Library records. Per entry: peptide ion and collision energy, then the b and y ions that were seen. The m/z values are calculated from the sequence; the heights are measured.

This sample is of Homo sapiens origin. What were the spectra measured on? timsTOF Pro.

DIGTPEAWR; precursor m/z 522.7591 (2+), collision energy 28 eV
229.118	403 = b_2
286.140	226 = b_3
361.198	148 = y_2
387.187	335 = b_4
432.235	152 = y_3
561.278	132 = y_4
658.331	1000 = y_5
684.320	184 = b_7
759.378	155 = y_6
816.400	448 = y_7

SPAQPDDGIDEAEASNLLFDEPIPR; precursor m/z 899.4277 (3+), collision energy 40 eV
272.172	553 = y_2
384.188	670 = b_4
482.309	830 = y_4
611.351	926 = y_5
711.294	660 = b_7
726.378	968 = y_6
768.316	723 = b_8
873.446	787 = y_7
881.400	543 = b_9
986.531	660 = y_8
996.427	713 = b_10
1108.521	1000 = y_20++
1125.469	958 = b_11
1196.507	819 = b_12
1300.690	660 = y_11

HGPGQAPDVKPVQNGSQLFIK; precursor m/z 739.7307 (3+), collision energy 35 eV
195.088	896 = b_2
349.162	418 = b_4
380.672	985 = b_8++
407.265	866 = y_3
430.206	455 = b_9++
477.220	1000 = b_5
494.254	761 = b_10++
517.785	649 = y_9++
542.780	880 = b_11++
548.258	500 = b_6
567.319	448 = y_10++
592.315	604 = b_12++
615.846	492 = y_11++
645.310	589 = b_7
648.408	530 = y_5
656.344	620 = b_13++
713.365	589 = b_14++
729.427	582 = y_13++
735.440	560 = y_6
741.876	82 = b_15++
760.337	470 = b_8
792.461	582 = y_7
835.467	739 = y_15++
849.421	896 = b_17++
859.406	776 = b_9
870.986	806 = y_16++
905.963	478 = b_18++
906.504	500 = y_8
987.501	664 = b_10
1012.052	828 = y_19++
1034.563	485 = y_9
1036.040	388 = b_20++
1040.563	164 = y_20++
1230.684	403 = y_11
1457.848	291 = y_13

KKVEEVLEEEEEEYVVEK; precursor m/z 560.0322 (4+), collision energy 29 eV
276.155	729 = y_2
319.181	452 = y_5++
356.266	471 = b_3
357.213	587 = b_6++
375.224	665 = y_3
474.292	406 = y_4
478.277	716 = b_8++
485.308	735 = b_4
607.319	536 = b_10++
614.351	419 = b_5
637.356	510 = y_5
713.419	761 = b_6
736.362	394 = b_12++
766.398	1000 = y_6
800.883	516 = b_13++
826.503	381 = b_7
895.441	123 = y_7
931.949	594 = b_15++
955.546	361 = b_8
1024.483	329 = y_8

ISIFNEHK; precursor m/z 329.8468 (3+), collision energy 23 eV
284.172	757 = y_2
413.214	1000 = y_3
527.257	505 = y_4
674.326	563 = y_5
787.410	311 = y_6